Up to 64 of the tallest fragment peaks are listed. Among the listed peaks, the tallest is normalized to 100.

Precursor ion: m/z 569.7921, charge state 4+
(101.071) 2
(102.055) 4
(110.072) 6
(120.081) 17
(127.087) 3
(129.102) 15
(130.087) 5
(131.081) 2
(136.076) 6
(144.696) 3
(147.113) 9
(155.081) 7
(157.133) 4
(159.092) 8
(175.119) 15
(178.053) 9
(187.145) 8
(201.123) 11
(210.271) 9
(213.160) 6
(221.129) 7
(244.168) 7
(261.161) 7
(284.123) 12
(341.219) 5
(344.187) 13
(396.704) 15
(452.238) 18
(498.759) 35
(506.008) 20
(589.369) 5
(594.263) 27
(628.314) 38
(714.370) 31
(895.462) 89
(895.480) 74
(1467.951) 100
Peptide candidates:
1. GDHNGIPLTFIDTPGLHASASR	toss-up
Neutral mass: 2275.139 Da
Matched peaks: 175.119 (y1), 628.314 (y6), 895.480 (y9), 498.759 (y10^2+), 594.263 (b6), 110.072 (imm. H), 120.081 (imm. F)

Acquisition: Sample organism: Chlamydomonas reinhardtii. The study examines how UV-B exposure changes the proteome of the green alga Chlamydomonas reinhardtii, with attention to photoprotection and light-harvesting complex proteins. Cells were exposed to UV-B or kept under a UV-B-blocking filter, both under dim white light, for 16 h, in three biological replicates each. Recorded for this sample: material: cells, membrane-enriched pellet; treatment: UV-B; time: 16 h; medium: High Salt Medium. The protease used was trypsin. Acquisition instrument: Q Exactive HF.